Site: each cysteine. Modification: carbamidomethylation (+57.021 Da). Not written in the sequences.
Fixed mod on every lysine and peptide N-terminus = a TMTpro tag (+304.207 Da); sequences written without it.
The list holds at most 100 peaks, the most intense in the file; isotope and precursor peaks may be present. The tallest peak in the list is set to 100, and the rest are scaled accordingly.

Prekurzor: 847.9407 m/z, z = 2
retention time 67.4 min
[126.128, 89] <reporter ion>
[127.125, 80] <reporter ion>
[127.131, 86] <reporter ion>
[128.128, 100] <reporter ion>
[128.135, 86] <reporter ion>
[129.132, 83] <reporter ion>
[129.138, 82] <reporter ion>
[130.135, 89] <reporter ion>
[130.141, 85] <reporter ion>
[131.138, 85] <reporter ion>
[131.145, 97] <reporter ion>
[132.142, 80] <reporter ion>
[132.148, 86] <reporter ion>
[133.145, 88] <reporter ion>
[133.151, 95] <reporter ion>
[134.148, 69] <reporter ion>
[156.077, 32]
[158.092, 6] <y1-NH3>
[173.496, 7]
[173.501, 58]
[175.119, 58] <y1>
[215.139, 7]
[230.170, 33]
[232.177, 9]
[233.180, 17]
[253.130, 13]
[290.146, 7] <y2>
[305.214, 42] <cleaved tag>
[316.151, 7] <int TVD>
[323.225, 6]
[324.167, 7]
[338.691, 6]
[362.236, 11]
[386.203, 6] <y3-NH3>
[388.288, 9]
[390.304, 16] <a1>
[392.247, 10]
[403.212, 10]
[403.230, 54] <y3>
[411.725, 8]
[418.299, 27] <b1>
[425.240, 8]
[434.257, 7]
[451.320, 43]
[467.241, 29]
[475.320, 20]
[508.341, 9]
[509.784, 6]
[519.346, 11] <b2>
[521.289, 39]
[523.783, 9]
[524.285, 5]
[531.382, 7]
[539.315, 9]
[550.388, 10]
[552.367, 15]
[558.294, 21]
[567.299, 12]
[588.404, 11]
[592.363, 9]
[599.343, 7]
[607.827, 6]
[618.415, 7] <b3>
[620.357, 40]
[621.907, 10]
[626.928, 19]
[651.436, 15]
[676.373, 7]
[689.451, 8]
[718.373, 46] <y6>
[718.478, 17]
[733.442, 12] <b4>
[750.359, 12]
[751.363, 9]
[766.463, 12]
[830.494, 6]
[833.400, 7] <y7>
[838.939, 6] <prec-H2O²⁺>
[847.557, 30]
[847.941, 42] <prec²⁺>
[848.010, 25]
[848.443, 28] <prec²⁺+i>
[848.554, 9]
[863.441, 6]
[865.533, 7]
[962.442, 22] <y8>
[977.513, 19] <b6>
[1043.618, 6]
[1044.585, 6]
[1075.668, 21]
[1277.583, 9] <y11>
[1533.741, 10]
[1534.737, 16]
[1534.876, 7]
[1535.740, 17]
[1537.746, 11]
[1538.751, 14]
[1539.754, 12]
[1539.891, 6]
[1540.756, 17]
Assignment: LTVDEDLSDIDR
Certainty: 0.99
Theoretical neutral mass: 1693.8695 Da; Error: -1.6 ppm; Protein match: Protein phosphatase 4, regulatory subunit 4 (Ppp4r4, A0A8I6ADF5); Protein positions: 49-60; Organism: Rattus norvegicus; Measured neutral mass: 1693.867 Da
Another precursor seems to contribute: SEVPLVDVTK [z=2] - y1 451.32; b2 521.29; y2 552.37; b3 620.36; y3 651.44; y4 766.46; b5 830.49; y5 865.53; b7 1044.59; y7 1075.67

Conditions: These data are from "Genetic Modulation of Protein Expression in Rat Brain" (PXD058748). Source species: Rattus norvegicus. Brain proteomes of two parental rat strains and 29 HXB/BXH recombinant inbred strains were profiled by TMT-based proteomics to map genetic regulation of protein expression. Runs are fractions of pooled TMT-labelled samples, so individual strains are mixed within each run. Sample conditions: material: whole brain. Digestion was done with trypsin. Acquisition: HCD on Orbitrap Fusion.